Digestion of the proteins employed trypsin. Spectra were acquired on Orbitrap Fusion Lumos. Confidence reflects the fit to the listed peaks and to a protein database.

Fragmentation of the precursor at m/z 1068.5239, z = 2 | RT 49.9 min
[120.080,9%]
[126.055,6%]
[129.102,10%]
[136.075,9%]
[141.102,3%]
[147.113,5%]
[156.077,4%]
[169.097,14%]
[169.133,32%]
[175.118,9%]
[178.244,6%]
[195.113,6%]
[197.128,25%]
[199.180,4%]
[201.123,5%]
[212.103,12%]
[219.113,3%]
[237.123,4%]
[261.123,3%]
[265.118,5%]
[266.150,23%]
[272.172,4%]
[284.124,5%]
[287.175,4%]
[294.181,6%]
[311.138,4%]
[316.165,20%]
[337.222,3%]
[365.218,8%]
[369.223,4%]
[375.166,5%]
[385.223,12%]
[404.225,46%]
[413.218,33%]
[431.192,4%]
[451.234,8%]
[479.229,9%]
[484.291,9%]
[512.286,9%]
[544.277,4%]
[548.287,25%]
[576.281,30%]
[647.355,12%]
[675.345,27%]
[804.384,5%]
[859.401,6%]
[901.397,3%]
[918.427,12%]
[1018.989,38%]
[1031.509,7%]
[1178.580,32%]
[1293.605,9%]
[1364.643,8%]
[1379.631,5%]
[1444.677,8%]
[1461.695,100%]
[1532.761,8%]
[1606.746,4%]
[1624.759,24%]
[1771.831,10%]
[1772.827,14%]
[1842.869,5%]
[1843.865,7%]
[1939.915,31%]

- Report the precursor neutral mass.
  2135.033 Da. Working: subtract the proton mass 1.00728 from the m/z, then multiply by 2.

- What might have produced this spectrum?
  VPPAFYPADFINEGVDQTR
ID confidence: very strong

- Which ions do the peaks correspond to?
  m/z 120.080: immonium F
m/z 136.075: immonium Y
m/z 141.102: int. PA-CO
m/z 169.097: int. PA
m/z 169.133: a2
m/z 175.118: y1
m/z 195.113: int. PP
m/z 197.128: b2
m/z 219.113: int. AF
m/z 261.123: int. YP
m/z 266.150: int. PPA
m/z 284.124: int. PAD
m/z 294.181: b3
m/z 311.138: int. FY
m/z 316.165: int. PAF
m/z 337.222: a4
m/z 365.218: b4
m/z 404.225: y3
m/z 413.218: int. PPAF
m/z 431.192: int. PADF
m/z 479.229: int. PAFY
m/z 484.291: a5
m/z 512.286: b5
m/z 544.277: int. PADFI
m/z 576.281: int. PPAFY
m/z 647.355: a6
m/z 675.345: b6
m/z 804.384: y7
m/z 901.397: y8-NH3
m/z 918.427: y8
m/z 1018.989: y18²⁺
m/z 1031.509: y9
m/z 1178.580: y10
m/z 1293.605: y11
m/z 1364.643: y12
m/z 1444.677: b13-NH3
m/z 1461.695: b13
m/z 1606.746: y14-H2O
m/z 1624.759: y14
m/z 1771.831: y15
m/z 1772.827: y15 iso1
m/z 1842.869: y16
m/z 1843.865: b17-NH3
m/z 1939.915: y17

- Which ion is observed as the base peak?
  The ion b13 accounts for m/z 1461.695: the first 13 residues (VPPAFYPADFINE), charge 1+.

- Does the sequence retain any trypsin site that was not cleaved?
  Count: 0.

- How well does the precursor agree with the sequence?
  A theoretical m/z of 1068.5235 puts the error at +0.4 ppm.